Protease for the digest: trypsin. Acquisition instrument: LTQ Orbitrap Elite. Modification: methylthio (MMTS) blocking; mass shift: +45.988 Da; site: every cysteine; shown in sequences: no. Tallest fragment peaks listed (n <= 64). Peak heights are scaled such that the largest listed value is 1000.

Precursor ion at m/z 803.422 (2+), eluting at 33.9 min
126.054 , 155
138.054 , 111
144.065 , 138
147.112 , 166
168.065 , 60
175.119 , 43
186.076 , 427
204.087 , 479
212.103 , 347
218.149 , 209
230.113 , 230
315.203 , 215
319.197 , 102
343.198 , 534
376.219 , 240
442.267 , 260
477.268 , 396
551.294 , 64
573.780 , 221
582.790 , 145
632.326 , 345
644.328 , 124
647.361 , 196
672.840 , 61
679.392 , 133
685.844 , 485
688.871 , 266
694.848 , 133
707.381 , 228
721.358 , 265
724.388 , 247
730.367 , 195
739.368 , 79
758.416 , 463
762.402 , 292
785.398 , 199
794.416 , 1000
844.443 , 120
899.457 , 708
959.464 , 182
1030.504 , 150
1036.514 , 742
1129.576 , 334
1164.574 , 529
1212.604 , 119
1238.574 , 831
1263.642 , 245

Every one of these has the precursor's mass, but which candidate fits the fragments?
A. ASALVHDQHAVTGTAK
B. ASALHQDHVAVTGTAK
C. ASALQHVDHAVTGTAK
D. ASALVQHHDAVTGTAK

D fits best.

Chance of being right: 0.99
Ion assignments:
  147.112 y(1)
  218.149 y(2)
  319.197 y(3)
  376.219 y(4)
  477.268 y(5)
  762.402 y(8)
  899.457 y(9)
  1036.514 y(10)
  1164.574 y(11)
  582.790 y(11) 2+
  1263.642 y(12)
  632.326 y(12) 2+
  688.871 y(13) 2+
  724.388 y(14) 2+
  230.113 b(3)
  343.198 b(4)
  442.267 b(5)
  707.381 b(7)
  844.443 b(8)
  959.464 b(9)
  1030.504 b(10)
  1129.576 b(11)
  644.328 b(13) 2+
  694.848 b(14) 2+
  730.367 b(15) 2+
  573.780 y(11)-H2O 2+
  212.103 b(3)-H2O
  1212.604 b(12)-H2O
  685.844 b(14)-H2O 2+
  721.358 b(15)-H2O 2+
  315.203 a(4)
  679.392 a(7)
  794.416 p-H2O 2+